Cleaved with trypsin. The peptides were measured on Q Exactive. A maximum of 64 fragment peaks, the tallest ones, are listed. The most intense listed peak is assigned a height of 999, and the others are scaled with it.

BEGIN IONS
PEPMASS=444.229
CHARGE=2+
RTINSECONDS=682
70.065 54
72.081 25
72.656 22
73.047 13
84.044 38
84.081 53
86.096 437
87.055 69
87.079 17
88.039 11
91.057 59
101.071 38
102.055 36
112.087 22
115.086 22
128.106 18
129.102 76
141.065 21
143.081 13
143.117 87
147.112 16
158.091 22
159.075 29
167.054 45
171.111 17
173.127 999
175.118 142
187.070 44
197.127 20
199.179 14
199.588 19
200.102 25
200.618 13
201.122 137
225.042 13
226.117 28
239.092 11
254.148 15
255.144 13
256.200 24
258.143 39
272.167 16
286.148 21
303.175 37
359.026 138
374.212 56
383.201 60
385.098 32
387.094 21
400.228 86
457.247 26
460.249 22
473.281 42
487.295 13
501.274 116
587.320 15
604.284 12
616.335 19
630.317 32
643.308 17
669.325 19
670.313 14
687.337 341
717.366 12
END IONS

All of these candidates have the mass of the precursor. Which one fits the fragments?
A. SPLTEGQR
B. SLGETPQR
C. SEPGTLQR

The peptide is SLGETPQR (B).

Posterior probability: 0.99
Peak labels: 70.065 imm P, 84.044 imm E-H2O, 86.096 imm L/I, 101.071 imm Q, 102.055 imm E, 112.087 imm R-NH3, 143.117 int. LG-CO, 158.091 y1-NH3, 159.075 int. GE-CO, 171.111 int. LG, 173.127 a2, 175.118 y1, 187.070 int. GE, 201.122 b2, 226.117 int. PQ, 258.143 b3, 286.148 y2-NH3, 303.175 y2, 383.201 y3-NH3, 400.228 y3, 501.274 y4, 630.317 y5, 669.325 y6-H2O, 670.313 y6-NH3, 687.337 y6